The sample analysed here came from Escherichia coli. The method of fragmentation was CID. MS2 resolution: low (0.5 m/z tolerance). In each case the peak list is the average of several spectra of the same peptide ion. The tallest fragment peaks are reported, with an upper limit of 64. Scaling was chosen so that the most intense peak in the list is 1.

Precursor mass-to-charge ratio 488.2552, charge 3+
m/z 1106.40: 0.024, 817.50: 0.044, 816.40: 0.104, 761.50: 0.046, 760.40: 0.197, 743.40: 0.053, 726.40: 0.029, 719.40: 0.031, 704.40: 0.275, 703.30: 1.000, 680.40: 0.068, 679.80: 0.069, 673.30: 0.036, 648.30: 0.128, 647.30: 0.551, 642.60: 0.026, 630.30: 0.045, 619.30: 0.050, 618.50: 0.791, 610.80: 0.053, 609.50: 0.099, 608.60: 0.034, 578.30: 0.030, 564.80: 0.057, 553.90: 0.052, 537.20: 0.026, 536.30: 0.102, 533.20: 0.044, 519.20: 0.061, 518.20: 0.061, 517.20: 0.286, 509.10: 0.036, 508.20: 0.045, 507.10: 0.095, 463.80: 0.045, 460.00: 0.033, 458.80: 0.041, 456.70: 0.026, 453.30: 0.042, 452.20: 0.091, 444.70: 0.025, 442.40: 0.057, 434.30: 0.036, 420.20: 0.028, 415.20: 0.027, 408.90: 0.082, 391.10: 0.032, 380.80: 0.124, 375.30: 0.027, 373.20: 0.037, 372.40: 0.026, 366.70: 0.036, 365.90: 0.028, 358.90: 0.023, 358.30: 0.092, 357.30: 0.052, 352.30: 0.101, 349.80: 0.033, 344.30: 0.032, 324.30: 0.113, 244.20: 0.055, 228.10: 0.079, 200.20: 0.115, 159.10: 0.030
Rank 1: NIYQQLWC(cam)LPK (0.99)
Formula: C68H103N17O17S
Calculated monoisotopic mass: 1461.7439 Da
Explained intensity: 71%
Bond coverage: 7 of 10
Protein: Bifunctional glutathionylspermidine synthetase/amidase (gss, P0AES0)
Position in protein: 565-575
Organism: Escherichia coli
Order not shown by the fragments: N1-I2, P10-K11
Ions assigned: 703.30 is y5, 618.50 is y9++, 647.30 is b5, 517.20 is y4, 704.40 is y5 M+1, 760.40 is b6, 648.30 is b5 M+1, 380.80 is b6++, 200.20 is a2, 324.30 is b5++, 816.40 is y6, 352.30 is y5++, 408.90 is y6++, 228.10 is b2, 518.20 is y4 M+1, 244.20 is y2, 357.30 is y3, 553.90 is b8++, 761.50 is b6 M+1, 630.30 is b5-NH3, 817.50 is y6 M+1, 373.20 is b3-H2O, 391.10 is b3, 159.10 is imm. W, 1106.40 is b8